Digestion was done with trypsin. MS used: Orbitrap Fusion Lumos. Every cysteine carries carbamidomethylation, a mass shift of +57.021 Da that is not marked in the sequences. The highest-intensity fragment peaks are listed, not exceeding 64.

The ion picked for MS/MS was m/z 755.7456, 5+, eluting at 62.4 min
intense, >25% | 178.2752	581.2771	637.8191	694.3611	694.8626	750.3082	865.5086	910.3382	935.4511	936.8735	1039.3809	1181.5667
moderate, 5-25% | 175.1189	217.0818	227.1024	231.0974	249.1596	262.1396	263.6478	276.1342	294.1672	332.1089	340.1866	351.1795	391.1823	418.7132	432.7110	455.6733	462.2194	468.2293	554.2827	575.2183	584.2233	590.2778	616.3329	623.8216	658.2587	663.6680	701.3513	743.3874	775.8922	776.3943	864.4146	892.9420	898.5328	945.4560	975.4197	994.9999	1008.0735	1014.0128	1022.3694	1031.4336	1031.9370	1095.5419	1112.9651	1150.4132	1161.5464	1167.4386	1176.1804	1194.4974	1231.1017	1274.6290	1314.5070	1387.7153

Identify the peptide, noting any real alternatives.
{"RHPYFYAPELLYYANKYN[Deamidated]GVFQECCQAEDK": "highly likely"}

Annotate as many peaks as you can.
227.1024,internal PE
262.1396,y(2)+
276.1342,internal FQ
294.1672,b(2)+
340.1866,internal PEL
351.1795,b(5)++
391.1823,y(3)+
432.7110,b(6)++
455.6733,y(7)++
462.2194,y(4)+
468.2293,b(7)++
554.2827,b(4)+
575.2183,y(9)-H2O++
581.2771,b(9)++
584.2233,y(9)++
590.2778,y(5)+
616.3329,internal PELLY
637.8191,b(10)++
694.3611,b(11)++
694.8626,b(11)++ iso1
701.3513,b(5)+
750.3082,y(6)+
775.8922,b(12)++
776.3943,b(12)++ iso1
864.4146,b(6)+
892.9420,b(14)++
910.3382,y(7)+
935.4511,b(7)+
1014.0128,b(16)++
1031.4336,y(17)++
1031.9370,y(17)++ iso1
1039.3809,y(8)+
1095.5419,b(17)++
1112.9651,y(18)++
1150.4132,y(9)-NH3+
1161.5464,b(9)+
1167.4386,y(9)+
1181.5667,b(19)++
1194.4974,y(19)++
1231.1017,b(20)++
1274.6290,b(10)+
1314.5070,y(10)+
1387.7153,b(11)+

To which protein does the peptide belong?
Albumin (ALB, P02769, Bos taurus), residues 168 to 197.

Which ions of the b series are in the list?
b2, b4, b5, b6, b7, b9, b10, b11, b12, b14, b16, b17, b19 and b20.